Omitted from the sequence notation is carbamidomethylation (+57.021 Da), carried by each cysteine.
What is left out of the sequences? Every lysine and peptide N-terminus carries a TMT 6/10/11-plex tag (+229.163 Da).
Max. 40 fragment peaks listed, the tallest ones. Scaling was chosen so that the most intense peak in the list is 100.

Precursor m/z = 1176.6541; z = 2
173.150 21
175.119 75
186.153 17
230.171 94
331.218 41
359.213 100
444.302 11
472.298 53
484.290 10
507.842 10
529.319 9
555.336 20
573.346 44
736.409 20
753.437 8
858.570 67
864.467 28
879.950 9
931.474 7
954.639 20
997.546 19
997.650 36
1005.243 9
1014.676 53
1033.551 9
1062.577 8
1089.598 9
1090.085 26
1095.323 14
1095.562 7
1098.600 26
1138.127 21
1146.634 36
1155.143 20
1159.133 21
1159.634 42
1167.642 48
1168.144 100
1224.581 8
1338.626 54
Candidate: ELTYQTEEDRKNVLR
ID confidence: very high, 99%
Calculated monoisotopic mass: 2351.2851 Da
Matched intensity: 72%
Bonds covered: 8 of 14
Order taken from the database: T6-D9, K11-L14
What each peak is: {"y1 +R": 175.12, "y5": 858.57, "y6 +R": 1014.68, "y14²⁺": 997.55, "b1 +E": 359.21, "b2 +L": 472.30, "b3 +T": 573.35, "b4 +Y": 736.41, "b5 +Q": 864.47, "b9": 1338.63, "b14²⁺": 1089.60, "y4-NH3": 484.29, "y6-NH3": 997.65, "b3-H2O": 555.34, "a1": 331.22, "a2": 444.30, "p-H2O²⁺": 1167.64, "p-NH3²⁺": 1168.14, "whole tag": 230.17}

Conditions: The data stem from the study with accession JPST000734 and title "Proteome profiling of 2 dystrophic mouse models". Species sampled: Mus musculus. Conditions of this sample: strain: C57BL/6 background; material: tibialis anterior muscle; health: mixed: healthy and Duchenne muscular dystrophy models; time: 16 weeks of age; multiplexed genotypes: wild type, mdx, mdx52 (3 mice each); fraction: IEF fraction 70. Proteins were proteolysed with trypsin. Instrument: Q Exactive; fragmentation: HCD.